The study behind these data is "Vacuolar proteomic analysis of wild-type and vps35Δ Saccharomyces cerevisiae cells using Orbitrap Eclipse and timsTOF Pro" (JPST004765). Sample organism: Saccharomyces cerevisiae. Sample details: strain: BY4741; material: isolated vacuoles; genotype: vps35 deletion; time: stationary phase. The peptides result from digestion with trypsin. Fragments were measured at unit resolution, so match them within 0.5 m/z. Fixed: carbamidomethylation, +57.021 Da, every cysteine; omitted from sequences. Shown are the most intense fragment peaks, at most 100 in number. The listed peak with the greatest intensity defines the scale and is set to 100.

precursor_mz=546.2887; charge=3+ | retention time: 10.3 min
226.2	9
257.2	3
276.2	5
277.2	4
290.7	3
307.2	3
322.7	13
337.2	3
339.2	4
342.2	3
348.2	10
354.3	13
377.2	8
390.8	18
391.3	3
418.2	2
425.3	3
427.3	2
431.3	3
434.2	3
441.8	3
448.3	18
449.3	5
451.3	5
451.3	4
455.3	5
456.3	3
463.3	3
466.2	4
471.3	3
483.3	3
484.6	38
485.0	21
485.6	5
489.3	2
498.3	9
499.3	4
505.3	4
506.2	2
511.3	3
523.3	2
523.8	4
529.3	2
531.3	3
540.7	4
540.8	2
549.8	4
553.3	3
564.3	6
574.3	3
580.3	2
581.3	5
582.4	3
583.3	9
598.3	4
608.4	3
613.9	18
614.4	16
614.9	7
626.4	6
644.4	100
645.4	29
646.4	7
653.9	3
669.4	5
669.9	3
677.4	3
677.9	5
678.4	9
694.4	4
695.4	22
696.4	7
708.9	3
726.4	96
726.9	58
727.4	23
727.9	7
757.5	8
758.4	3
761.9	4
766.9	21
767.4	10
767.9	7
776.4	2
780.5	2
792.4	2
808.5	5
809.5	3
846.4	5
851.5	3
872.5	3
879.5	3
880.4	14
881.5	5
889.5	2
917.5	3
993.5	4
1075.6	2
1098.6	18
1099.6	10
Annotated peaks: y_2 at 276.2 | y_3 at 377.2 | y_4 at 448.3 | y_6 at 644.4 | y_6^2 at 322.7 | y_7 at 757.5 | y_8 at 872.5 | y_10 at 1098.6 | y_10^2 at 549.8 | y_11^2 at 613.9 | y_12^2 at 677.9 | y_13^2 at 726.4 | y_13^3 at 484.6 | y_14^2 at 761.9 | b_8 at 880.4 | b_9 at 993.5 | y_5-H2O at 529.3 | y_6-H2O at 626.4 | y_4 isotope at 449.3 | y_6 isotope at 645.4 | y_7 isotope at 758.4 | b_8 isotope at 881.5 | y_10 isotope at 1099.6
Best candidate: NAPQKPEDIPVATEK - very strong, 99%
Mods: none; Monoisotopic mass: 1635.8468 Da; Cleavages seen: 11 of 14; Protein match: Flavoprotein-like protein YCP4 (YCP4, P25349); Protein's organism: Saccharomyces cerevisiae; Observed mass: 1635.844 Da; Stretches of unproven order: P6-E7, P10-V11, E14-K15